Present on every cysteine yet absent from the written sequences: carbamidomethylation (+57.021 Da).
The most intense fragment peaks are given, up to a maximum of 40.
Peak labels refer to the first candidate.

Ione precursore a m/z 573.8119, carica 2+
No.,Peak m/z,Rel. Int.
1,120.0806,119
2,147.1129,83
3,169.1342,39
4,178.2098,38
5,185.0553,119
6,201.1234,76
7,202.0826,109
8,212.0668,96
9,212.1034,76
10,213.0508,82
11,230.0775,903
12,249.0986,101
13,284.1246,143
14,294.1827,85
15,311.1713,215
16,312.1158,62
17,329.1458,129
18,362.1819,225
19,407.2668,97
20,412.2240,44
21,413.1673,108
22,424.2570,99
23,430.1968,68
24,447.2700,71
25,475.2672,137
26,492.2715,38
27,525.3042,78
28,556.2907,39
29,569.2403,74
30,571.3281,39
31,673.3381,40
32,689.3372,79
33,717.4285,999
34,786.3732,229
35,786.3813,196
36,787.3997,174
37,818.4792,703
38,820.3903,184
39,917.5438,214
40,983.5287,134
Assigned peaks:
147.11 y_1 +K
294.18 y_2 +F
407.27 y_3 +L
717.43 y_6 +PNV
818.48 y_7 +T
917.54 y_8 +V
230.08 b_2 +DN
329.15 b_3 +V
430.20 b_4 +T
212.07 b_2-18
213.05 b_2-17
312.12 b_3-17
413.17 b_4-17
202.08 a_2
201.12 int(VT)
212.10 int(PN)
311.17 int(PNV)
424.26 int(PNVL)
571.33 int(PNVLF)
120.08 F immonium
Ranked matches:
1) DNVTPNVLFK: 0.99
Elemental formula: C52H83N13O16; Mass error: +1.0 ppm; Explained intensity: 67%; Bond coverage: 6 of 9; Organism: Trichoplusia ni; Precursor neutral mass: 1145.609 Da; Order not shown by the fragments: D1-N2, P5-V7

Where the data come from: The study covers Spodoptera frugiperda and Trichoplusia ni. Peptides were generated by digestion with trypsin. Where isotope peaks gave a fragment's charge, it was converted to its singly charged m/z.